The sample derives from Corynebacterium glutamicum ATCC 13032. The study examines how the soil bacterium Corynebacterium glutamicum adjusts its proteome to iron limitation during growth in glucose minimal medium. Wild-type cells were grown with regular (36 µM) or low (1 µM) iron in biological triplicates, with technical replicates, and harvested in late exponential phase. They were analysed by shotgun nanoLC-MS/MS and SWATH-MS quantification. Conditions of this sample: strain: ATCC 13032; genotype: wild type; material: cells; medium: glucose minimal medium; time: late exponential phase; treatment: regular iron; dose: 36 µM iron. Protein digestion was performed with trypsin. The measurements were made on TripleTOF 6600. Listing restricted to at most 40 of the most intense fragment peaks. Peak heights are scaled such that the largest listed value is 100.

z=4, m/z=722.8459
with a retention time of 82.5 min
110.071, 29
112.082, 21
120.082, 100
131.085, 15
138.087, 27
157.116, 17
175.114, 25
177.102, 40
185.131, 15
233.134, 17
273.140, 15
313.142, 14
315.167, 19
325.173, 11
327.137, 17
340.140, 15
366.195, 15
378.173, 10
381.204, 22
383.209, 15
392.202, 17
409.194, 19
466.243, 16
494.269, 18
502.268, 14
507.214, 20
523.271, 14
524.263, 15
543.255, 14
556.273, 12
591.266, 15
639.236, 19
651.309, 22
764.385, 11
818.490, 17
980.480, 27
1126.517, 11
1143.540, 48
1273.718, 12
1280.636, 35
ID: GFGFIAPNDGSADLFVHYSEIQGSGFR, probability 60%
Labelled peaks: Imm-H = 110.071, Imm-F = 120.082, a2 = 177.102, b4 = 409.194, y4 = 466.243, y5 = 523.271, y6 = 651.309, y9 = 980.480, y10-NH3 = 1126.517, y10 = 1143.540